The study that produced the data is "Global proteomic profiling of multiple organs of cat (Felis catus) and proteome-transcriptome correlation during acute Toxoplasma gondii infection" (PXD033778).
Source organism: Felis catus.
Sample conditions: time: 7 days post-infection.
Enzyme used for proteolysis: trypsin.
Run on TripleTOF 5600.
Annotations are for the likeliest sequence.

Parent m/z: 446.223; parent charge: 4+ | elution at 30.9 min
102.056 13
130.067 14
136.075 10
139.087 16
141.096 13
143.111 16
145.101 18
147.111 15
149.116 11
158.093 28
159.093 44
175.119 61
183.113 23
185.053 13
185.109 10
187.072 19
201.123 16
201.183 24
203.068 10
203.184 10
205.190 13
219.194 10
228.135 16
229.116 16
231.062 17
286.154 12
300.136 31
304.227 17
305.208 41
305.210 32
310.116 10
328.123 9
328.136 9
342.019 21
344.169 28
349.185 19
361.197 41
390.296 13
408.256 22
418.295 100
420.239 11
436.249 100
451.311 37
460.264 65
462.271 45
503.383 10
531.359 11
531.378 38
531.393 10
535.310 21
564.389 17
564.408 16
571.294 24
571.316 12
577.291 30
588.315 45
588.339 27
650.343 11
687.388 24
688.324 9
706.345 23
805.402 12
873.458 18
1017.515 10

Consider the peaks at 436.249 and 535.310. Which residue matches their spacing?
It works out to 99.061, which fits valine (V) (residue mass 99.068).

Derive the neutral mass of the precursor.
The m/z less the proton mass (1.00728), all multiplied by 4, is 1780.863 Da.

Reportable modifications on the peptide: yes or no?
The answer is yes: an iTRAQ 8-plex tag on the N-terminus.

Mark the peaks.
  436.249 b1
  460.264 y3
  175.119 y1
  588.315 y4
  159.093 immonium W
  361.197 y2
  305.210 intact tag
  344.169 y2-NH3
  158.093 y1-NH3
  571.294 y4-NH3
  687.388 y5
  408.256 a1
  535.310 b2
  873.458 y7
  286.154 y4-NH3²⁺
  650.343 b3
  1017.515 y9

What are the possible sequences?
{"[iTRAQ8plex]-MVDDGSGEVQVWR": 0.99}

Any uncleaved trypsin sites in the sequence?
None present.